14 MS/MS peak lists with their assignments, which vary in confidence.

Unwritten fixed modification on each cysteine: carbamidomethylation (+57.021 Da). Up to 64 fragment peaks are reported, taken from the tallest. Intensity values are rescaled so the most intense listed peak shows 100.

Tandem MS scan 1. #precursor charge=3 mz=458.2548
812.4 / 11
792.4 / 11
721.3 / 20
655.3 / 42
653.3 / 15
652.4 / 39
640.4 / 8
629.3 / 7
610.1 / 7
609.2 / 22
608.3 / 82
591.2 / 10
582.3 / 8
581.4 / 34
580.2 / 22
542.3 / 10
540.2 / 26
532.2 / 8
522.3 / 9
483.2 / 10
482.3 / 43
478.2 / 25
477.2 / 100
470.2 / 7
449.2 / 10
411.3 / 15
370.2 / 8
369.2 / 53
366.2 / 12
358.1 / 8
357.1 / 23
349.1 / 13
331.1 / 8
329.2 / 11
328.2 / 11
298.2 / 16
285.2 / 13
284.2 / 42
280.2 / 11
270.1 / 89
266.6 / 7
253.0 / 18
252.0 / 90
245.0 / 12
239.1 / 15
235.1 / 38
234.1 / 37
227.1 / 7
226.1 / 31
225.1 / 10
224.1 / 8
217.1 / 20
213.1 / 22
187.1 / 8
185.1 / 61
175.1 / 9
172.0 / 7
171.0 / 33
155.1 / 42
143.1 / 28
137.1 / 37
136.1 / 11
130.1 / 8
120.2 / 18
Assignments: 477.2 is b4, 252.0 is b2, 270.1 is y2, 608.3 is b5, 185.1 is y3++, 369.2 is y3, 482.3 is y4, 155.1 is y1, 652.4 is y6, 235.1 is b2-NH3, 137.1 is y1-H2O, 581.4 is y5, 478.2 is b4 isotope, 580.2 is a5, 609.2 is b5 isotope, 721.3 is b6, 239.1 is b4++, 653.3 is y6 isotope, 349.1 is b3, 792.4 is b7, 449.2 is a4 or y8++, 483.2 is y4 isotope, 591.2 is b5-NH3, 175.1 is b3++, 331.1 is b3-H2O, 582.3 is y5 isotope, 370.2 is y3 isotope, 224.1 is a2
Rank 1: NHPQMIAVLVDK(+8.01) [99%]
Calculated monoisotopic mass: 1371.7424 Da; Matched intensity: 62%; Protein's organism: Homo sapiens

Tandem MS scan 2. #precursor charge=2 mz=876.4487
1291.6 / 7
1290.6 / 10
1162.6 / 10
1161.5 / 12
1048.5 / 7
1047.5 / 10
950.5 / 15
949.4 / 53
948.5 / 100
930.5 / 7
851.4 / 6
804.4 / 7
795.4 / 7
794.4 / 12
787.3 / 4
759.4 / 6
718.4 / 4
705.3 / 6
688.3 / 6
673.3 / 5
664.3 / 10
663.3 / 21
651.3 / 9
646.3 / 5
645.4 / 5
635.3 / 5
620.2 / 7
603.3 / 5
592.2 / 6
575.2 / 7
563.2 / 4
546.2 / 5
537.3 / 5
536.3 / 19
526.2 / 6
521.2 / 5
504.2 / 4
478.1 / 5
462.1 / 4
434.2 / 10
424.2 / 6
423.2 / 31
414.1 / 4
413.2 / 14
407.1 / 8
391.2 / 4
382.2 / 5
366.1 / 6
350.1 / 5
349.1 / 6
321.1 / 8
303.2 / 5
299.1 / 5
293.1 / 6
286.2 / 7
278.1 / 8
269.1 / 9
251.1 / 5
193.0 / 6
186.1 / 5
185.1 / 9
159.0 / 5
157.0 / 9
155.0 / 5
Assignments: 948.5 is y8, 949.4 is y8 isotope, 423.2 is y3, 536.3 is y4, 1161.5 is y10, 1290.6 is y11, 434.2 is a5, 1162.6 is y10 isotope, 1047.5 is y9, 651.3 is y5, 157.0 is a2, 269.1 is y2-NH3, 185.1 is b2, 930.5 is y8-H2O, 286.2 is y2, 1291.6 is y11 isotope, 1048.5 is y9 isotope, 804.4 is b8, 851.4 is y7, 705.3 is b7, 688.3 is b7-NH3, 424.2 is y3 isotope, 299.1 is b4, 537.3 is y4 isotope, 155.0 is y1, 462.1 is b5, 787.3 is b8-NH3, 563.2 is a6
Rank 1: LAGGYENVPTVDIHMK(+8.01) [99%]
Calculated monoisotopic mass: 1750.8804 Da; Matched intensity: 61%; Protein's organism: Homo sapiens

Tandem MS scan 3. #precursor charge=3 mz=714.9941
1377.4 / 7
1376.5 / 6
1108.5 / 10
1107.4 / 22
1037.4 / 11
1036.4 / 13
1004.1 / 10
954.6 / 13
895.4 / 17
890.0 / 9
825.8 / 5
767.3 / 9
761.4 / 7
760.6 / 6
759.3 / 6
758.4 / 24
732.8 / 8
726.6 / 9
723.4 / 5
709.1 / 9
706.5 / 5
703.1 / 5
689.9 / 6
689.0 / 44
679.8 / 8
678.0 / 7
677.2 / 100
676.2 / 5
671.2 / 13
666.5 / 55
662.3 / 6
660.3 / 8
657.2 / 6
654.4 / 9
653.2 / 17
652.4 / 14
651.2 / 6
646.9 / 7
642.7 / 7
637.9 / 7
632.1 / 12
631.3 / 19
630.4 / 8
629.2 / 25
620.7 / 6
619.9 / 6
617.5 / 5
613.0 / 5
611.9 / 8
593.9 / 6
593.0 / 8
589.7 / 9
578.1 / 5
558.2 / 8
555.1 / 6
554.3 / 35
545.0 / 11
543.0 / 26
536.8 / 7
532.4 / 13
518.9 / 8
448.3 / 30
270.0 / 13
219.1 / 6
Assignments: 689.0 is y13++, 554.3 is y10++, 448.3 is y8++, 629.2 is y6, 758.4 is y7, 1107.4 is y10, 895.4 is y8, 954.6 is y18++, 1036.4 is b10, 1037.4 is b10 isotope, 1004.1 is y19++, 1108.5 is y10 isotope, 767.3 is b7, 709.1 is precursor-H2O+++, 890.0 is y17++, 732.8 is y14++, 611.9 is y11++, 679.8 is y13-H2O++, 558.2 is y5 or b11-H2O++, 630.4 is y6 isotope, 518.9 is b10++, 219.1 is b2-NH3, 759.3 is y7 isotope, 662.3 is b6-H2O, 1376.5 is y13, 825.8 is y16++, 723.4 is y14-H2O++
Rank 1: K(+8.01)VEEEGSPGDPDHEASTQGR(+10.01) [99%]
Calculated monoisotopic mass: 2141.9580 Da; Matched intensity: 44%; Protein's organism: Homo sapiens

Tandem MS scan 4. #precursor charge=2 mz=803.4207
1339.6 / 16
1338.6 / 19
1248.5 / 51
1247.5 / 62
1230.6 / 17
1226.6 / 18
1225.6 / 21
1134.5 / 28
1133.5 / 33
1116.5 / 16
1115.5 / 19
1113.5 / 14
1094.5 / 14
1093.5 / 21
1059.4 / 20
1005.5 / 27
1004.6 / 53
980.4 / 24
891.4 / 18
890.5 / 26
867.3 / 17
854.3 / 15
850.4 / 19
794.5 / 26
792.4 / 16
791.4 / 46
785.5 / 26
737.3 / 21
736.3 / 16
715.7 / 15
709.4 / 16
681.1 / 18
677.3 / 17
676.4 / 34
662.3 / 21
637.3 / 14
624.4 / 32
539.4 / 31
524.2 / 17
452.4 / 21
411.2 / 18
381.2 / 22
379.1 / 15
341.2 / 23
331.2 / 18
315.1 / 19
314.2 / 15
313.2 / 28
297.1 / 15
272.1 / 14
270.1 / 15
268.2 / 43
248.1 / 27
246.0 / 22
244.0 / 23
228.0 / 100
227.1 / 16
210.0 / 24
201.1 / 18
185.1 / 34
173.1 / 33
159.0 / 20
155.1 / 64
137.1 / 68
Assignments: 228.0 is b3-H2O, 137.1 is y1-H2O, 155.1 is y1, 1247.5 is y11, 1004.6 is y9, 1248.5 is y11 isotope, 791.4 is y7, 268.2 is y2, 676.4 is y6, 1133.5 is y10, 624.4 is y11++, 539.4 is y5, 1134.5 is y10 isotope, 1005.5 is y9 isotope, 890.5 is y8, 794.5 is precursor-H2O++, 341.2 is b4-H2O, 381.2 is y3, 246.0 is b3, 1225.6 is b12, 452.4 is y4, 159.0 is b2, 1115.5 is y10-H2O, 1338.6 is b13, 1226.6 is b12 isotope, 331.2 is a4, 891.4 is y8 isotope, 677.3 is y6 isotope, 1230.6 is y11-NH3, 792.4 is y7 isotope, 1339.6 is b13 isotope
Rank 1: ASSLNENVDHSALLK(+8.01) [99%]
Calculated monoisotopic mass: 1604.8249 Da; Matched intensity: 61%; Protein's organism: Homo sapiens

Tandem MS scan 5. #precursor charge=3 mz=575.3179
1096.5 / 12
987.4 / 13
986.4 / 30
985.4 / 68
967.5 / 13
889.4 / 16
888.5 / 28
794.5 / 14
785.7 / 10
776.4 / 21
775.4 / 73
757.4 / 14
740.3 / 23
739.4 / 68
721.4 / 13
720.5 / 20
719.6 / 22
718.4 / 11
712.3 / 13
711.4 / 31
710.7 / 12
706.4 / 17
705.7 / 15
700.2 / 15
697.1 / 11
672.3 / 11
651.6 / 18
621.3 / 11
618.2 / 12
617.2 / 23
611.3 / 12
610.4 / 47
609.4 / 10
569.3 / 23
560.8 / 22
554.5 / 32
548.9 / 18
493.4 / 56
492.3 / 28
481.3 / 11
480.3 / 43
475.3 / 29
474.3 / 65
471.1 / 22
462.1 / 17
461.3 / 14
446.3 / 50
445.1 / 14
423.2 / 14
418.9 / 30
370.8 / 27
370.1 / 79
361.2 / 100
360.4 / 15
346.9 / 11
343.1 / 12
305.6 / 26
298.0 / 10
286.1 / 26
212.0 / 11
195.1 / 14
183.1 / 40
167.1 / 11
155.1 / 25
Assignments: 361.2 is b3, 370.1 is b10+++ or b6++, 775.4 is y7, 739.4 is b6, 985.4 is y9, 474.3 is b4, 493.4 is y9++, 446.3 is a4, 610.4 is b5, 480.3 is y4, 554.5 is b10++, 986.4 is y9 isotope, 418.9 is b7++, 888.5 is y8, 305.6 is b5++, 286.1 is y2, 155.1 is y1, 569.3 is precursor-H2O+++, 740.3 is b6 isotope, 617.2 is y5, 776.4 is y7 isotope, 651.6 is b12++, 889.4 is y8 isotope, 423.2 is y3, 757.4 is y7-H2O, 445.1 is y8++, 611.3 is b5 isotope, 343.1 is b3-H2O, 618.2 is y5 isotope, 481.3 is y4 isotope, 718.4 is y6, 785.7 is b14++
Rank 1: R(+10.01)GHIK(+8.01)EPLGTHGHMK(+8.01) [99%]
Calculated monoisotopic mass: 1722.9310 Da; Matched intensity: 67%; Protein's organism: Homo sapiens

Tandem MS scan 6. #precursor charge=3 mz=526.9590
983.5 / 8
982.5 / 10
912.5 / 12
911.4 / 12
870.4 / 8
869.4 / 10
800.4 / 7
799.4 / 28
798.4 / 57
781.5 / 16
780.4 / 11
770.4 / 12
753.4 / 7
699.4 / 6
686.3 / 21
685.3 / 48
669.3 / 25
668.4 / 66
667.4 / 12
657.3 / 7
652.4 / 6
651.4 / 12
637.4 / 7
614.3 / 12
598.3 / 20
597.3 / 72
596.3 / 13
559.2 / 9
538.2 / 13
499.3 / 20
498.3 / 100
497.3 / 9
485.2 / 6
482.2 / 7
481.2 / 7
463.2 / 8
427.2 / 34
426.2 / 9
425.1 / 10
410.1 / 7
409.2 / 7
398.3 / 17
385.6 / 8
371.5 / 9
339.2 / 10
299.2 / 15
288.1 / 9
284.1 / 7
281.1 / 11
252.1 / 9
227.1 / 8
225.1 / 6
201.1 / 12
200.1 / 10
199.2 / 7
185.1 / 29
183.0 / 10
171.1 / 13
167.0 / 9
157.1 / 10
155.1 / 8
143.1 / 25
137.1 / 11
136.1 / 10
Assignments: 498.3 is y4, 597.3 is y5, 668.4 is y6, 798.4 is b7, 685.3 is b6, 427.2 is y3, 185.1 is y1, 799.4 is b7 isotope, 669.3 is y6 isotope, 686.3 is b6 isotope, 499.3 is y4 isotope, 598.3 is y5 isotope, 398.3 is b3, 781.5 is y7, 299.2 is y2, 596.3 is b5-H2O, 667.4 is b6-H2O, 614.3 is b5, 911.4 is b8, 780.4 is b7-H2O, 982.5 is b9, 983.5 is b9 isotope, 409.2 is y3-H2O, 481.2 is y4-NH3, 657.3 is a6, 485.2 is b4
Rank 1: FLHSEALLAVAQNR(+10.01) [99%]
Calculated monoisotopic mass: 1577.8553 Da; Matched intensity: 65%; Protein's organism: Homo sapiens

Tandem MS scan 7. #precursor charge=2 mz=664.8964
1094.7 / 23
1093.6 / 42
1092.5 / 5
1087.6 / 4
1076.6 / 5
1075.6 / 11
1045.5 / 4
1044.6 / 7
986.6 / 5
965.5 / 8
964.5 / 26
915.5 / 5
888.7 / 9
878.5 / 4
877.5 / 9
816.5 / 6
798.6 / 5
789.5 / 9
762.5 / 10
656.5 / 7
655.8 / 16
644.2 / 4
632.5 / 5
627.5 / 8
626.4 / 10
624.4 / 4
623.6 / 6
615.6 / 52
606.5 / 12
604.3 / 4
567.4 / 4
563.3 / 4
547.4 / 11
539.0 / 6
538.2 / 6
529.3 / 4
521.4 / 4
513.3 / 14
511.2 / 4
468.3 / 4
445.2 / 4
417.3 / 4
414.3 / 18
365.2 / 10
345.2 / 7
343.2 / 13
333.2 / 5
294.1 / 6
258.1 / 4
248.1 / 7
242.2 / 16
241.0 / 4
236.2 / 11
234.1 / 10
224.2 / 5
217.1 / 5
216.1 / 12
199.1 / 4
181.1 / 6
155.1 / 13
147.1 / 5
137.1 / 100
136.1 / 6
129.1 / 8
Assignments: 137.1 is y1-H2O, 615.6 is y11++, 1093.6 is y10, 964.5 is y9, 1094.7 is y10 isotope, 414.3 is y4, 242.2 is y2, 655.8 is precursor-H2O++, 513.3 is y5, 155.1 is y1, 343.2 is y3, 606.5 is y11-H2O++, 236.2 is b2, 547.4 is y10++, 1075.6 is y10-H2O, 365.2 is b3, 762.5 is y7, 626.4 is y6, 877.5 is y8, 965.5 is y9 isotope, 816.5 is b7, 798.6 is b7-H2O, 915.5 is b8, 224.2 is y2-H2O, 986.6 is b9, 878.5 is y8 isotope, 1087.6 is b10, 567.4 is b5
Rank 1: VK(+8.01)ESDK(+8.01)LVATSK(+8.01) [99%]
Calculated monoisotopic mass: 1327.7773 Da; Matched intensity: 69%; Protein's organism: Homo sapiens

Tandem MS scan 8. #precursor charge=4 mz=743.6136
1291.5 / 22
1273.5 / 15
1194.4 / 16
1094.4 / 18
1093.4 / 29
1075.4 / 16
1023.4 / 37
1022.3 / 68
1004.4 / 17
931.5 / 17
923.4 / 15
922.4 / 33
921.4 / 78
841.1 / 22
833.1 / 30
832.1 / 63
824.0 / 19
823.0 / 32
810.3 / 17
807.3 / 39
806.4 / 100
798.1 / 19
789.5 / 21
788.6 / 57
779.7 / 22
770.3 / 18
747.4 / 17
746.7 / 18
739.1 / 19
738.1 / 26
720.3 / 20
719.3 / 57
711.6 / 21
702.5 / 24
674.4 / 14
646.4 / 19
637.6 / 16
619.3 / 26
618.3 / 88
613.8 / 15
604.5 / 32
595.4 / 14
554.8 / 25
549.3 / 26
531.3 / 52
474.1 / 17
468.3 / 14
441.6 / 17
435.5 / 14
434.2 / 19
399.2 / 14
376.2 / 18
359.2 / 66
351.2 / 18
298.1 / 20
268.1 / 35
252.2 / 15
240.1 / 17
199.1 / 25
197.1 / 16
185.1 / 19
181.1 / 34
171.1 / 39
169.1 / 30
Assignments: 806.4 is y8, 618.3 is y6, 921.4 is y9, 1022.3 is y10, 359.2 is y3, 832.1 is b16-H2O++, 719.3 is y7, 788.6 is b15-H2O++, 531.3 is y5, 807.3 is y8 isotope, 1023.4 is y10 isotope, 922.4 is y9 isotope, 1093.4 is y11, 619.3 is y6 isotope, 1291.5 is y13, 841.1 is b16++, 711.6 is b13++, 720.3 is y7 isotope, 646.4 is y13++, 185.1 is y1, 376.2 is b3-H2O, 1094.4 is y11 isotope, 1004.4 is y10-H2O, 474.1 is y4, 240.1 is b2-H2O, 1194.4 is y12, 613.8 is b11++, 674.4 is b6-NH3
Rank 1: QEK(+8.01)PAEK(+8.01)PAETPVATSPTATDSTSGDSSR(+10.01) [99%]
Calculated monoisotopic mass: 2970.4264 Da; Matched intensity: 58%; Protein's organism: Homo sapiens

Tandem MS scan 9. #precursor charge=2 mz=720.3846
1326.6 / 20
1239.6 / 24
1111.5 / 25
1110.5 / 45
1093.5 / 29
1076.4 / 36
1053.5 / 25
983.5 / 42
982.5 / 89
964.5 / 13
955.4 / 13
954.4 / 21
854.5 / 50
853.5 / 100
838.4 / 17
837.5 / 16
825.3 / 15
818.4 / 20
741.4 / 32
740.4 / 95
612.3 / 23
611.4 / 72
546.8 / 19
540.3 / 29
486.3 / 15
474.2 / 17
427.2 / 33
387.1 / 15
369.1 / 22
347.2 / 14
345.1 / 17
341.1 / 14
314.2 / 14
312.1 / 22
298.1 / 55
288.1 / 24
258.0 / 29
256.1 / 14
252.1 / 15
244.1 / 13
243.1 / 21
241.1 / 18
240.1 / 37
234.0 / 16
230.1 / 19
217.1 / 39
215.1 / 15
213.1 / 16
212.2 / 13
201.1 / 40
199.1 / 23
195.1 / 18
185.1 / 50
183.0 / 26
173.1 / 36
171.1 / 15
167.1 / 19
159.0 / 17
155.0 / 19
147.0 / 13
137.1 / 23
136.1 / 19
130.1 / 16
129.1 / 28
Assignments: 853.5 is y7, 740.4 is y6, 982.5 is y8, 611.4 is y5, 298.1 is y2, 854.5 is y7 isotope, 185.1 is y1, 1110.5 is y9, 983.5 is y8 isotope, 201.1 is b2, 173.1 is a2, 427.2 is y3, 741.4 is y6 isotope, 540.3 is y4, 1093.5 is y9-NH3, 183.0 is b2-H2O, 1111.5 is y9 isotope, 1239.6 is y10, 612.3 is y5 isotope, 312.1 is b3-H2O, 1326.6 is y11, 167.1 is y1-H2O, 964.5 is y8-H2O
Rank 1: LSEQELEALELR(+10.01) [99%]
Calculated monoisotopic mass: 1438.7543 Da; Matched intensity: 55%; Protein's organism: Homo sapiens

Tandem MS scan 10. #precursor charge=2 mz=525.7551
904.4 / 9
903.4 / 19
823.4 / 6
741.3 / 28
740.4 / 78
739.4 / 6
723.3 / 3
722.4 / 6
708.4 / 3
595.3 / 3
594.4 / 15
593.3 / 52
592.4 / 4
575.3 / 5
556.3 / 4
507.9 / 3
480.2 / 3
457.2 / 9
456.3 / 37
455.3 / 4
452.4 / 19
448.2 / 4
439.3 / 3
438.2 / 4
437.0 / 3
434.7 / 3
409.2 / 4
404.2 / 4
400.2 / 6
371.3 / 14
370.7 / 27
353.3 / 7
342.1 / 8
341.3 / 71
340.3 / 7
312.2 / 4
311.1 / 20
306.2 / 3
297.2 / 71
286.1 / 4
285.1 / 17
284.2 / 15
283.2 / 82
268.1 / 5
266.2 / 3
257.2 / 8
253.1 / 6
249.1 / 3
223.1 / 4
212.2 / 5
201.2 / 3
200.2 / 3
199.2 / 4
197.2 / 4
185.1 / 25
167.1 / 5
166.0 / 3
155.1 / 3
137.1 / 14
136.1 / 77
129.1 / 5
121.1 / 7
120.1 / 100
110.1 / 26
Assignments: 283.2 is a2, 740.4 is y6, 136.1 is Y immonium, 297.2 is y5++, 341.3 is y3, 593.3 is y5, 456.3 is y4, 741.3 is y6 isotope, 370.7 is y6++, 110.1 is H immonium, 185.1 is y1, 311.1 is b2, 452.4 is y7++, 903.4 is y7, 284.2 is y2, 594.4 is y5 isotope, 457.2 is y4 isotope, 904.4 is y7 isotope, 722.4 is y6-H2O, 167.1 is y1-H2O, 575.3 is y5-H2O, 438.2 is y4-H2O, 595.3 is b4, 266.2 is y2-H2O
Rank 1: FYFHDGVR(+10.01) [99%]
Calculated monoisotopic mass: 1049.4958 Da; Matched intensity: 70%; Protein's organism: Homo sapiens

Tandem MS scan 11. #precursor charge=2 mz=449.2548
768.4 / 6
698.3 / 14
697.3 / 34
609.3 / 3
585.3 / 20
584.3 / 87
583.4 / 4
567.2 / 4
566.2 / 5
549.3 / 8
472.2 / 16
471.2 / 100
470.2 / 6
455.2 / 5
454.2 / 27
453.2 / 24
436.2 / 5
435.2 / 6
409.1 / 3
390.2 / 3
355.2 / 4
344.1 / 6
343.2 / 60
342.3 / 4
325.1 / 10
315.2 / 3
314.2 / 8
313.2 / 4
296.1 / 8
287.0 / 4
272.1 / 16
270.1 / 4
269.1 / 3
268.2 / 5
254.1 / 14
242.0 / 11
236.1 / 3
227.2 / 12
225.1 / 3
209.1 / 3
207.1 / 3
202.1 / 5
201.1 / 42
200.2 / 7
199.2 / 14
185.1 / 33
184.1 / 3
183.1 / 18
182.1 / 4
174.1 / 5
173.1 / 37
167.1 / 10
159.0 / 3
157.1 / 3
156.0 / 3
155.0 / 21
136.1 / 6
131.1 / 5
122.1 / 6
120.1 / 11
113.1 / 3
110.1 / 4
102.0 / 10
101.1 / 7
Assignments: 471.2 is y4, 584.3 is y5, 343.2 is y3, 201.1 is b2, 173.1 is a2, 697.3 is y6, 185.1 is y1, 454.2 is y4-NH3, 453.2 is y4-H2O, 585.3 is y5 isotope, 183.1 is b2-H2O, 272.1 is y2, 472.2 is y4 isotope, 698.3 is y6 isotope, 254.1 is y2-H2O, 227.2 is y4-H2O++, 102.0 is a1, 325.1 is y3-H2O, 167.1 is y1-H2O, 314.2 is b3, 296.1 is b3-H2O, 768.4 is y7, 566.2 is y5-H2O, 455.2 is y4-NH3 isotope, 409.1 is b4-H2O, 236.1 is y4++, 609.3 is b6-NH3
Rank 1: EALLQASR(+10.01) [99%]
Calculated monoisotopic mass: 896.4955 Da; Matched intensity: 76%; Protein's organism: Homo sapiens

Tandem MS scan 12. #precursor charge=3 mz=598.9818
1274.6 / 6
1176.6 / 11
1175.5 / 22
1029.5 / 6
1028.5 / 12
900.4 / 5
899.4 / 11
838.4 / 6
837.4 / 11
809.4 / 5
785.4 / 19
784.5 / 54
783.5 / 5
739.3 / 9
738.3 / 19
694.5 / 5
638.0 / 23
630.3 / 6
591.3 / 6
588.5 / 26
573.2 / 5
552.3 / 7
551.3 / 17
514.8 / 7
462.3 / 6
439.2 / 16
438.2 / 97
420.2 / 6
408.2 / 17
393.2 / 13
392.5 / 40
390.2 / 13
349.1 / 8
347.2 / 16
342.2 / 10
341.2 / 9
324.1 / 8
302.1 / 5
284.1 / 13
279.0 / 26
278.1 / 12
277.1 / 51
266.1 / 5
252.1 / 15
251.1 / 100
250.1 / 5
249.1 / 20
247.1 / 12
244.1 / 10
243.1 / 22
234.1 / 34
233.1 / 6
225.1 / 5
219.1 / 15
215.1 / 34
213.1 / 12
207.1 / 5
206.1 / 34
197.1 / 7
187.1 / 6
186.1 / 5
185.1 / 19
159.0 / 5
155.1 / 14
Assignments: 251.1 is a2, 438.2 is y4, 784.5 is y7, 392.5 is y10+++ or y7++, 279.0 is b2, 588.5 is y10++, 638.0 is y11++, 1175.5 is y10, 785.4 is y7 isotope, 551.3 is y5, 408.2 is b3, 439.2 is y4 isotope, 155.1 is y1, 284.1 is y2, 390.2 is b3-H2O, 1028.5 is y9, 899.4 is y8, 1176.6 is y10 isotope, 341.2 is y3, 324.1 is y3-NH3, 552.3 is y5 isotope, 514.8 is y9++, 1274.6 is y11, 420.2 is y4-H2O, 1029.5 is y9 isotope, 900.4 is y8 isotope, 266.1 is y2-H2O, 694.5 is y12++
Rank 1: MFEIVFEDPK(+8.01)IPGEK(+8.01) [99%]
Calculated monoisotopic mass: 1793.9245 Da; Matched intensity: 56%; Protein's organism: Homo sapiens

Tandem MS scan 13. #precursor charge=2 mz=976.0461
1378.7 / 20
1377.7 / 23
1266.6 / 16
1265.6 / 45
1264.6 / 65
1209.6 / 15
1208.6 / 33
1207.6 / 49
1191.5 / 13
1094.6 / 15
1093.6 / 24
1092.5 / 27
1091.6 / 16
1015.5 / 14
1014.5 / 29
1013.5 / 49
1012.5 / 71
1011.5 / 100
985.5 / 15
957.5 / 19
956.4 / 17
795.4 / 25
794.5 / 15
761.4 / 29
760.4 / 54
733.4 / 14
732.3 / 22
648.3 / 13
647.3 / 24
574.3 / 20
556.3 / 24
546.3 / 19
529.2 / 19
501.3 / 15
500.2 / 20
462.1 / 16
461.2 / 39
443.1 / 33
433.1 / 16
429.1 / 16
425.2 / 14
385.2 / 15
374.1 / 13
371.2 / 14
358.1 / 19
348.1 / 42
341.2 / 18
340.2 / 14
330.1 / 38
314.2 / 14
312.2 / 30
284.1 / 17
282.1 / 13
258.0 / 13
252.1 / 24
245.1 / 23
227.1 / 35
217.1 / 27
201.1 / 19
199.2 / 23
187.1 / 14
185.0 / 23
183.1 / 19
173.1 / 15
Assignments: 1011.5 is y9, 1012.5 is y9 isotope, 1264.6 is y12, 1207.6 is y11, 1265.6 is y12 isotope, 348.1 is y3-NH3, 461.2 is b4, 330.1 is b3, 1208.6 is y11 isotope, 443.1 is b4-H2O, 312.2 is b3-H2O, 252.1 is y2, 556.3 is b5-H2O or y10++, 1377.7 is y13, 1378.7 is y13 isotope, 574.3 is b5, 183.1 is b2-H2O, 201.1 is b2, 462.1 is b4 isotope, 433.1 is a4, 173.1 is a2
Rank 1: ISEMLLGPVPPSFAFLPK(+8.01) [99%]
Calculated monoisotopic mass: 1950.0780 Da; Matched intensity: 46%; Protein's organism: Homo sapiens

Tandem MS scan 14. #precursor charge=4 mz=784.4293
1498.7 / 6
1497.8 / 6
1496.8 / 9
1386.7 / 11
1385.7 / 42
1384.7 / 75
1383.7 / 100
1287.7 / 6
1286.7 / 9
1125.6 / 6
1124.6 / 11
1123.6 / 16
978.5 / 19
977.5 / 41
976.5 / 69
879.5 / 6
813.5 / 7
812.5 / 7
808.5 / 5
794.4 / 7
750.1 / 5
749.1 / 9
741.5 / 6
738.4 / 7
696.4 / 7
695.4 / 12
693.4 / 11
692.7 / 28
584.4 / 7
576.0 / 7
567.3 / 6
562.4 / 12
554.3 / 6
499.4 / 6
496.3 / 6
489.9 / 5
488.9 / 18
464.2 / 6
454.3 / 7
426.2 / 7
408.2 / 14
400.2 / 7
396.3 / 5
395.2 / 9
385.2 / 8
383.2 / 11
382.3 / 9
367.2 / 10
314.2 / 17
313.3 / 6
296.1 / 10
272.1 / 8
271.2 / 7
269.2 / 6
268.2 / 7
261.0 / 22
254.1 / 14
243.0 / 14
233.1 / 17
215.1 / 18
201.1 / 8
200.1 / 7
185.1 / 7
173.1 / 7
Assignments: none made
Rank 1: no peptide assigned

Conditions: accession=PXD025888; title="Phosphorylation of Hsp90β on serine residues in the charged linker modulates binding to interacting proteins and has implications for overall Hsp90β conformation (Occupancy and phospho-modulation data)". Organism of origin: Homo sapiens. Acquisition was done on Orbitrap Fusion. Fragments were measured at unit resolution, so match them within 0.5 m/z.